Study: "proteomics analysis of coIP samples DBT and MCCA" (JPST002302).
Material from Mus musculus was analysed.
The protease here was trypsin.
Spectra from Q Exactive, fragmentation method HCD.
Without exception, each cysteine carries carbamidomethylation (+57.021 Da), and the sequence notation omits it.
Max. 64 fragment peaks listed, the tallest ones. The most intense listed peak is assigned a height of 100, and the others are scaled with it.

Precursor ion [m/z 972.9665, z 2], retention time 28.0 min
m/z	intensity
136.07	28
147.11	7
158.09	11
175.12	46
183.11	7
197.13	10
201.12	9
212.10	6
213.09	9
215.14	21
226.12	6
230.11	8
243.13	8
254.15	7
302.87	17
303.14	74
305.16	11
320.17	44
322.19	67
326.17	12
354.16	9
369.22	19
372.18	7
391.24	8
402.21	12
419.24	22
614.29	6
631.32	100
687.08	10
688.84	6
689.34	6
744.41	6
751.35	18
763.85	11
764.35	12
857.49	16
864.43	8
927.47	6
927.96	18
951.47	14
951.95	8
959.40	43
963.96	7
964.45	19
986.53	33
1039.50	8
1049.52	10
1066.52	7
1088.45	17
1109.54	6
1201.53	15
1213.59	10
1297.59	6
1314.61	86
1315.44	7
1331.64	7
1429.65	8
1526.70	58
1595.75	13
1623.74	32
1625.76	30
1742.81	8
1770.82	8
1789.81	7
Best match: YRVPDLLEGCQYEFR
Confidence: 99%
Lower-ranked matches: none close
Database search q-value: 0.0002
Protein's organism: Mus musculus
Precursor neutral mass: 1943.918 Da
Residues whose order the peaks leave open: Y1-R2, G9-Q11, Y12-E13
What each peak is: {"y_1 +R": 175.12, "y_2 +F": 322.19, "y_4 +YE": 614.29, "y_7 +GCQ": 959.40, "y_8 +E": 1088.45, "y_9 +L": 1201.53, "y_10 +L": 1314.61, "y_11 +D": 1429.65, "y_12 +P": 1526.70, "y_12++": 763.85, "y_13 +V": 1625.76, "b_2 +YR": 320.17, "b_3 +V": 419.24, "b_5 +PD": 631.32, "b_6 +L": 744.41, "b_7 +L": 857.49, "b_8 +E": 986.53, "b_11 +GCQ": 1331.64, "b_13 +YE": 1623.74, "b_14 +F": 1770.82, "y_1-NH3": 158.09, "y_2-NH3": 305.16, "y_10-NH3": 1297.59, "b_2-NH3": 303.14, "b_3-NH3": 402.21, "a_3": 391.24, "a_13": 1595.75, "a_14": 1742.81, "parent-H2O++": 963.96, "parent-NH3++": 964.45, "internal-VP": 197.13, "internal-PD": 213.09, "internal-LE-CO": 215.14, "internal-LE": 243.13, "internal-PDL": 326.17, "Y immonium": 136.07, "y_12++ M+1": 764.35}